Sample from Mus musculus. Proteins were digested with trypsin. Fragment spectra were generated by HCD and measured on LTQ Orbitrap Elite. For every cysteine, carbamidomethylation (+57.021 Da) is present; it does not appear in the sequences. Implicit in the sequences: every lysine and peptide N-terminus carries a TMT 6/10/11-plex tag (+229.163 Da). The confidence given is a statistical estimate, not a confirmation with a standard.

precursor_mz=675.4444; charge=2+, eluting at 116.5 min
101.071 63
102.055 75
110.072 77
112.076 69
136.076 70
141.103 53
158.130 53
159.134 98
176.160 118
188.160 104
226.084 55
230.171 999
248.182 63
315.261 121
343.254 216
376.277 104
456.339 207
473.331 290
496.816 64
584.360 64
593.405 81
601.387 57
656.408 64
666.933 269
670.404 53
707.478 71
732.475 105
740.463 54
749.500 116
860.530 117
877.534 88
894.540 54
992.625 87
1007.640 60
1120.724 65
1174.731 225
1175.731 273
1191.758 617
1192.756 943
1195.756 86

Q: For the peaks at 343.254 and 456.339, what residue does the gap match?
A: Measured gap 113.085 versus residue mass 113.084: a match to leucine or isoleucine (L/I).

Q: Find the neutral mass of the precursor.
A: Taking the proton mass 1.00728 off the m/z and then multiplying by 2 gives 1348.874 Da.

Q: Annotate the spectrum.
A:
imm. Q: 101.071
imm. H: 110.072
tag ion: 230.171
a1: 315.261
b1: 343.254
y1: 376.277
b2: 456.339
y2: 473.331
y3-NH3: 584.360
b3: 593.405
y3: 601.387
prec-NH3++: 666.933
b4-NH3: 732.475
y4-NH3: 740.463
b4: 749.500
b5-NH3: 860.530
y5-NH3: 877.534
y5: 894.540
y6: 1007.640

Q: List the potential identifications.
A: LLHRQPK - 0.99

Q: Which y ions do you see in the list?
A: y1, y2, y3, y5 and y6.

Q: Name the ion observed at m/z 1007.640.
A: The ion at m/z 1007.640 is y6, corresponding to the last 6 residues (LHRQPK), charge 1+.